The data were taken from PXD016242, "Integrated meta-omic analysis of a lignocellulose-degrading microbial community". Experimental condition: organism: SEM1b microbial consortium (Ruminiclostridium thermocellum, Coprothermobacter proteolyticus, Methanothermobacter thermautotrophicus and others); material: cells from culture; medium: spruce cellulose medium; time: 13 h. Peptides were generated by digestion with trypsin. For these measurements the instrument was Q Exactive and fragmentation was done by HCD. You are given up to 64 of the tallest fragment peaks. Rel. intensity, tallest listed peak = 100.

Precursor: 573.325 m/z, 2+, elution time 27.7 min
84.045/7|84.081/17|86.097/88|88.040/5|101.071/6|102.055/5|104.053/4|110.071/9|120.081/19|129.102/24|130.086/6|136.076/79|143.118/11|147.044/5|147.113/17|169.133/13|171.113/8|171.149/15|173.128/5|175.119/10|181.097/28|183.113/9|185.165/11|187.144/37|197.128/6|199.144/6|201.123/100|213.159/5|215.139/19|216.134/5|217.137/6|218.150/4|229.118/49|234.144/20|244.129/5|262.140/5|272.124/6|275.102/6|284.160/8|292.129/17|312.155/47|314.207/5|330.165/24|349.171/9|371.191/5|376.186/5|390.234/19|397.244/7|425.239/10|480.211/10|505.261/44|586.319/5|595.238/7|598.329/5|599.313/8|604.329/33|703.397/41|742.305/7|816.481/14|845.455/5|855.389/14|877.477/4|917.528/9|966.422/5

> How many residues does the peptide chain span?
A total of 11 residues.

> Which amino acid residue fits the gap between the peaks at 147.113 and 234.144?
Spacing 87.031 -> serine (S), residue mass 87.032.

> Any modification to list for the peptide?
Yes, this peptide carries deamidation on N7.

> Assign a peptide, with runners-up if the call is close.
DLTIVVN(+0.98)GVSK - confident

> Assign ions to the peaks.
{"imm(K-NH3)": 84.081, "imm(L/I)": 86.097, "a1": 88.040, "y1-H2O": 129.102, "y1-NH3": 130.086, "y1": 147.113, "int. VV-CO": 171.149, "int. IV-CO": 185.165, "int. LT-CO": 187.144, "int. LT-H2O": 197.128, "int. VV": 199.144, "a2": 201.123, "int. IV": 213.159, "int. LT": 215.139, "y2-H2O": 216.134, "b2": 229.118, "y2": 234.144, "y5-H2O++": 244.129, "int. VN(+0.98)G": 272.124, "b3-H2O": 312.155, "int. TIV": 314.207, "b3": 330.165, "int. VVN(+0.98)G": 371.191, "y4": 390.234, "b4-H2O": 425.239, "y5": 505.261, "y6-H2O": 586.319, "y6": 604.329, "y7": 703.397, "y8": 816.481, "y9": 917.528}

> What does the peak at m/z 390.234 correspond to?
Identity of m/z 390.234: y4 - the last 4 residues (GVSK), charge 1+.

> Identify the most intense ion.
Peak at m/z 201.123, assigned a2: the first 2 residues (DL), charge 1+, minus CO.